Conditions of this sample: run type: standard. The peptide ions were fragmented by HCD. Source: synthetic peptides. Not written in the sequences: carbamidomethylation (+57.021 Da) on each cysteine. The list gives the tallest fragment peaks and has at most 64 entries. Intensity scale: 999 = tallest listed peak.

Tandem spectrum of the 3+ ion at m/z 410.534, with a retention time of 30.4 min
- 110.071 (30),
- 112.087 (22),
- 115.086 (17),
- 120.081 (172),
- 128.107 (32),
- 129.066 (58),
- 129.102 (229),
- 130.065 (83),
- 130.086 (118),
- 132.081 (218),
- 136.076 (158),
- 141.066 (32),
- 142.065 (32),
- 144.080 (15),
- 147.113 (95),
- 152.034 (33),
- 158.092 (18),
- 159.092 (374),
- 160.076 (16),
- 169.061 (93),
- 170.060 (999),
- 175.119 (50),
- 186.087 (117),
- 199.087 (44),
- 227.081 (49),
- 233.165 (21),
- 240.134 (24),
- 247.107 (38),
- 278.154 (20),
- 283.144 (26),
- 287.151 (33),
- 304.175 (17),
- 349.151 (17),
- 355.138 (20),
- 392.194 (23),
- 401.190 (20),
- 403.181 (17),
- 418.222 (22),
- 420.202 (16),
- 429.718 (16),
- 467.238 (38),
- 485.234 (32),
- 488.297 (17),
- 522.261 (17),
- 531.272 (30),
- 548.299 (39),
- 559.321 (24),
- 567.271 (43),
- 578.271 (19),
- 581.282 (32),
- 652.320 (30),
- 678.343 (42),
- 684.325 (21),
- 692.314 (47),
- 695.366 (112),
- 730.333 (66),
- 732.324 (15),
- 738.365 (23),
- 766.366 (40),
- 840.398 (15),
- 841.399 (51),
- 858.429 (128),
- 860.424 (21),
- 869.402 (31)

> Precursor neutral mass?
1228.580 Da. Working: subtract the proton mass 1.00728 from the m/z, then multiply by 3.

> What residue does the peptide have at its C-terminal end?
Lysine, i.e. K.

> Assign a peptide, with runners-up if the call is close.
WGQYFRNMK (99%)

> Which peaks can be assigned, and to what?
{"y1 +K": 147.11, "y2 +M": 278.15, "y3 +N": 392.19, "y4 +R": 548.30, "y5 +F": 695.37, "y6 +Y": 858.43, "y6 2+": 429.72, "y8 2+ +GQ": 522.26, "y1-H2O": 129.10, "y1-NH3": 130.09, "y4-NH3": 531.27, "y5-NH3": 678.34, "y6-NH3": 841.40, "y7-NH3 2+": 485.23, "b3-NH3": 355.14, "internal GQY": 349.15, "internal FRN": 418.22, "internal YFR": 467.24, "internal YFRN": 581.28, "immonium R-NH3": 112.09, "immonium F": 120.08, "immonium Y": 136.08, "immonium W": 159.09}

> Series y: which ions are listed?
y1, y2, y3, y4, y5, y6 and y8.

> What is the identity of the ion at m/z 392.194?
That's y3 at m/z 392.194, in other words the last 3 residues (NMK), charge 1+.